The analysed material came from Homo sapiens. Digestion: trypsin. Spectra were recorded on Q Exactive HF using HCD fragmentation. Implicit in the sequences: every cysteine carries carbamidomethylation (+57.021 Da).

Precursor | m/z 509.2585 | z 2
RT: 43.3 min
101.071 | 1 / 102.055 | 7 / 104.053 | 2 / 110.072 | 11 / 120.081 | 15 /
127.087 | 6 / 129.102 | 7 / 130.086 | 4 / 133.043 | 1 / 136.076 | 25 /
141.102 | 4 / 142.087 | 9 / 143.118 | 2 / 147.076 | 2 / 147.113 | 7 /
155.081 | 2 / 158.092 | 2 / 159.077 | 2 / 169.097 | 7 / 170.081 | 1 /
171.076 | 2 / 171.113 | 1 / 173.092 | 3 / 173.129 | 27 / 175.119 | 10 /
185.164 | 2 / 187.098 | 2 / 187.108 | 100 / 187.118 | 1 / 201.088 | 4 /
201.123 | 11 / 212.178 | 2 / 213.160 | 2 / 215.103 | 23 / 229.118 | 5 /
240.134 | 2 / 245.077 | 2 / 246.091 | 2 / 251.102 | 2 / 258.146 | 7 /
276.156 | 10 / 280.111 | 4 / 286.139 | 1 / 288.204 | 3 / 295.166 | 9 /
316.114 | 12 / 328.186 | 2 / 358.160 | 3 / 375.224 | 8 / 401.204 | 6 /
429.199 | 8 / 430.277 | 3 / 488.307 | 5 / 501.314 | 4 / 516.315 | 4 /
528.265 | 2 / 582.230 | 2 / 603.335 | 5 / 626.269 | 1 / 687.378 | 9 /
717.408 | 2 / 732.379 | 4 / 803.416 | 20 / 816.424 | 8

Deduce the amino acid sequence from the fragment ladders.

The neutral mass of the precursor (m/z 509.2585, 2+) is 1016.502 Da.

For the y series, read from the C-terminus and start from water plus a proton (19.018):
y1 147.113: +128.095 = K
y2 276.156: +129.043 = E
y3 375.224: +99.068 = V
y4 488.307: +113.083 = L/I
y5 603.335: +115.028 = D
y6 732.379: +129.044 = E
y7 803.416: +71.037 = A
From the final y ion to the whole peptide (MH+): 214.09 = tentatively D + V, order unknown

From a start of one proton (1.007), the b ions read from the N-terminal end:
b2 215.103: +214.096 = tentatively D + V, order unknown
b3 286.139: +71.036 = A

What the steps support is (214.096 Da)AEDLVEK; they leave the rest open. I and L are not distinguished.

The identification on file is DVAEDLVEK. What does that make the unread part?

DV accounts for the 214.096 gap (calc. 214.095).
Peptide mass: 1016.503 Da (calculated).

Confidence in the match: very strong
Marked peaks:
* 147.113 = y1
* 276.156 = y2
* 375.224 = y3
* 488.307 = y4
* 603.335 = y5
* 732.379 = y6
* 803.416 = y7
* 215.103 = b2
* 286.139 = b3
* 129.102 = y1-18
* 130.086 = y1-17
* 187.108 = a2
* 258.146 = a3
* 143.118 = internal-VA-28
* 171.113 = internal-VA
* 173.092 = internal-AE-28
* 185.164 = internal-LV-28
* 201.088 = internal-AE
* 201.123 = internal-DL-28
* 213.160 = internal-LV
* 229.118 = internal-DL
* 245.077 = internal-ED
* 316.114 = internal-AED
* 328.186 = internal-DLV
* 358.160 = internal-EDL
* 429.199 = internal-AEDL
* 102.055 = immonium E